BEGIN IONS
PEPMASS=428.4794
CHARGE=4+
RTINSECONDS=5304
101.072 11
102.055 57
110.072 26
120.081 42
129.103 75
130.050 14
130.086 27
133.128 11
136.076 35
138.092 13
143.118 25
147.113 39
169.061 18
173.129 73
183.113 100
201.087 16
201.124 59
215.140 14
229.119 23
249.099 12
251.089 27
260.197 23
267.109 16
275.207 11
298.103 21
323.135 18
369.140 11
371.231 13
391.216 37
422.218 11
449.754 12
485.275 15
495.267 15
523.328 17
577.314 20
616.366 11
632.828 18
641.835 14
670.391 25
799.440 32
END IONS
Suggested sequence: EVSLEHEEQKLELK
Est. probability: 90%
Modified residues: none; Elemental formula: C74H123N19O27; Mass error: +2.9 ppm; Intensity explained: 38%; Bonds covered: 5 of 13; Protein: Citron Rho-interacting kinase (CIT, O14578); Residues: 860-873; Taxon: Homo sapiens; Observed mass: 1709.888 Da; Stretches of unproven order: E1-V2, S3-L4, H6-E12
Explained peaks:
y1+	147.113
y2+	260.197
y9++	577.314
y10++	641.835
b2+	229.119
y1-H2O+	129.103
y1-NH3+	130.086
y3-H2O+	371.231
y10-H2O++	632.828
a1+	102.055
a2+	201.124
Imm-Q	101.072
Imm-H	110.072

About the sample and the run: Derived from Homo sapiens. Experimental condition: material: cultured cells; method: SILAC triplex (light, medium, heavy), Q Exactive HCD DDA; mixed cell types: embryonic stem cells, embryonic stem cell-derived MSC, bone marrow-derived MSC; extract: cytosolic protein fraction; fraction: 2. Digested with trypsin. The peptide ions were fragmented by HCD.